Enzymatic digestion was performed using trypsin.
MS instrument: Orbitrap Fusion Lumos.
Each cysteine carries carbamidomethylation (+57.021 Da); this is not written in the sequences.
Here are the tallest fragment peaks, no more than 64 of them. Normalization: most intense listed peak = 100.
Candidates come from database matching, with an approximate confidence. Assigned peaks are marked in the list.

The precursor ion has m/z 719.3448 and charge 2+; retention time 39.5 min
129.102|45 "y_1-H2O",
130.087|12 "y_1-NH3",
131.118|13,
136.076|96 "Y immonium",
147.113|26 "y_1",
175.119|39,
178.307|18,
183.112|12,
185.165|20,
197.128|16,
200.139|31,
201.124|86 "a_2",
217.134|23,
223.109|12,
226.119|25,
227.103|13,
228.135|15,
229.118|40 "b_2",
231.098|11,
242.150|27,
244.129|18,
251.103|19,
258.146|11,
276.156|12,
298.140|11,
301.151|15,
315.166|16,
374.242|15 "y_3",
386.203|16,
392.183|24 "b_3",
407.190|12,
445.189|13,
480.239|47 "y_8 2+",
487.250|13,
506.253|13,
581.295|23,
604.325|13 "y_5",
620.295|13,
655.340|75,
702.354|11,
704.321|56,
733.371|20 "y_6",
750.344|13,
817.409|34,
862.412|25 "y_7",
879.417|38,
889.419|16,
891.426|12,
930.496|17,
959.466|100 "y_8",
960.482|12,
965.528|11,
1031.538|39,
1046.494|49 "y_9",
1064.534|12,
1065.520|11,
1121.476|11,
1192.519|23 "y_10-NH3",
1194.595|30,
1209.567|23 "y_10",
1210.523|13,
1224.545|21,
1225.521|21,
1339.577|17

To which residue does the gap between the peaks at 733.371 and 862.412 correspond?
The residue matching the gap of 129.041 is glutamate (E), residue mass 129.043.

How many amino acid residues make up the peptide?
12 amino acid residues.

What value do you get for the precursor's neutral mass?
1436.675 Da = 2 × (m/z − 1.00728).

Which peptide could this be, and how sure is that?
DLYSPEETENLK
Confidence: 99%
Lower-ranked matches: -

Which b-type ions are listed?
b2 and b3.

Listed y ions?
y1, y3, y5, y6, y7, y8, y9 and y10.